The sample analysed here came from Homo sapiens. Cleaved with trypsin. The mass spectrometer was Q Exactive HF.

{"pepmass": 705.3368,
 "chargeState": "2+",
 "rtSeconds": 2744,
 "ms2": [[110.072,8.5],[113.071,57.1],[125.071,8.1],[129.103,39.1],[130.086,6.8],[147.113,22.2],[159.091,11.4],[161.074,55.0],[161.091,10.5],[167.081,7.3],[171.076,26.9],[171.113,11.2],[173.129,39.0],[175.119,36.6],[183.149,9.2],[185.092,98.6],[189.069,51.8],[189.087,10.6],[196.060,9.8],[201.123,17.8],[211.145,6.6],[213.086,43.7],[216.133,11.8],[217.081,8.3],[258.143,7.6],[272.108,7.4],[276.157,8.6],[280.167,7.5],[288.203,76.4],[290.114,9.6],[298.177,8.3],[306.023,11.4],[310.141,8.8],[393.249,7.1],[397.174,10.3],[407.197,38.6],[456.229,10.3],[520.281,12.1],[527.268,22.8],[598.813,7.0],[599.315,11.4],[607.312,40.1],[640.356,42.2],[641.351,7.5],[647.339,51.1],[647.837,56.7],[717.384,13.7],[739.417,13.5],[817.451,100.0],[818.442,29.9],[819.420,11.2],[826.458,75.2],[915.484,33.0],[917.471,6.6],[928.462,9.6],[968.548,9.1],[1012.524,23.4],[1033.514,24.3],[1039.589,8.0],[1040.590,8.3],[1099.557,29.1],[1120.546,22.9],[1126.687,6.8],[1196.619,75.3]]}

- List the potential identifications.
  GMTSSEPISIMEK
Certainty: 0.99
Competing matches: none found

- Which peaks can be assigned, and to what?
  129.103 → y(1)-H2O+
130.086 → y(1)-NH3+
147.113 → y(1)+
161.074 → a(2)+
189.069 → b(2)+
258.143 → y(2)-H2O+
272.108 → b(3)-H2O+
276.157 → y(2)+
280.167 → int. PIS-H2O
290.114 → b(3)+
298.177 → int. PIS
407.197 → y(3)+
520.281 → y(4)+
607.312 → y(5)+
817.451 → y(7)+
1033.514 → y(9)+
1120.546 → y(10)+
Probable second peptide in the scan: DPPSWSVLAGHSR (2+), giving y(1)+ 175.119, b(2)+ 213.086, b(3)+ 310.141, b(4)+ 397.174, y(4)+ 456.229, y(5)+ 527.268, y(6)+ 640.356, y(7)+ 739.417, y(8)+ 826.458, y(10)+ 1099.557, y(11)+ 1196.619